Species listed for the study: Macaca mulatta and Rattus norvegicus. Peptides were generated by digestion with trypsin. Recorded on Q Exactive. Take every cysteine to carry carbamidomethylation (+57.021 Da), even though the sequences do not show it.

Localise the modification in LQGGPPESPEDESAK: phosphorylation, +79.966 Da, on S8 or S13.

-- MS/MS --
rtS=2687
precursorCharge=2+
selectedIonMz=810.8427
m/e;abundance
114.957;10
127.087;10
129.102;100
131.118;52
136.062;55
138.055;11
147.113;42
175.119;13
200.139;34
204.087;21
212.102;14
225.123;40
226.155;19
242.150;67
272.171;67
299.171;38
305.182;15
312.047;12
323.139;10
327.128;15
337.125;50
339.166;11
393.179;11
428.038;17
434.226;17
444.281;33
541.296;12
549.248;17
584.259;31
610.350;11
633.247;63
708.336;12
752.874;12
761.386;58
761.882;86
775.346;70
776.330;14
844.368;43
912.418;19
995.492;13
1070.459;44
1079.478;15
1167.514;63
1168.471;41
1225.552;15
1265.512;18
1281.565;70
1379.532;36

The site is S8, that is, LQGGPPES[Phospho]PEDESAK. S8 fits y4 at 434.226, y5 at 549.248 and y7 at 775.346; the alternative, S13, fails to.

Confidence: 99%
Annotated peaks: 129.10 y1-H2O, 147.11 y1, 200.14 y2-H2O, 212.10 int(GGP), 225.12 b2-NH3, 242.15 b2, 299.17 b3, 305.18 y3, 339.17 b4-NH3, 434.23 y4, 549.25 y5, 584.26 y11-H3PO4^2, 633.25 y11^2, 775.35 y7, 844.37 y8-H3PO4, 1070.46 y10-H3PO4, 1167.51 y11-H3PO4, 1281.57 y13-H3PO4, 1379.53 y13